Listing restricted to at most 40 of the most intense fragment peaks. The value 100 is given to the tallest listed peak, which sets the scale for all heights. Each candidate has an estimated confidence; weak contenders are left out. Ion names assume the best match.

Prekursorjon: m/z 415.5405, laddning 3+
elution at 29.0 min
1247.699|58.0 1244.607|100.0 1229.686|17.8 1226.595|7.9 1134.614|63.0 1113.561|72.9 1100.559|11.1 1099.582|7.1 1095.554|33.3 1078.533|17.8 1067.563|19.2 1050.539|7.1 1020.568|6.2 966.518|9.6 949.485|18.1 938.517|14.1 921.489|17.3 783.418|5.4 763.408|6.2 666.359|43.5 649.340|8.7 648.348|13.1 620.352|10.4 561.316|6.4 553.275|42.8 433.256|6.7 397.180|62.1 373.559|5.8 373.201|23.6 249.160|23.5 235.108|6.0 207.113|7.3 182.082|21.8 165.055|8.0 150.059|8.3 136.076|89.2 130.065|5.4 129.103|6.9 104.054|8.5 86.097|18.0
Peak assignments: 104.054 imm(M); 150.059 y1; 763.408 b6-17; 938.517 a7; 949.485 b7-17; 966.518 b7; 1067.563 a8; 1078.533 b8-17; 1095.554 b8; 1244.607 prec
Leading candidate: RRSRHSWEM, probability 0.90
Modifications: none | Chemical formula: C51H81N21O14S | Error: +0.3 ppm | Intensity explained: 26% | Bond coverage: 2 of 8 | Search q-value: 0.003 | From protein: NKG2-D type II integral membrane protein (KLRK1, P26718) | Organism: Homo sapiens | Order not fixed by the main ion series: R1-W7

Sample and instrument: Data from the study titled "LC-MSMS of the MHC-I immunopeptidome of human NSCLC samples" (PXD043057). The sample analysed here came from Homo sapiens. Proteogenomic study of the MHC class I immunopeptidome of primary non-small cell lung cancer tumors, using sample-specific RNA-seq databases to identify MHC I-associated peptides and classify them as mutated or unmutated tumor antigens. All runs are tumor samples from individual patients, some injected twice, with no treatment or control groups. Experimental condition: material: lung tumor tissue; clinical group: non-small cell lung carcinoma; extract: MHC class I immunoprecipitation (W6/32), eluted peptides. Which protease was used? None; the peptides were measured undigested. Note that the instrument was orbitrap.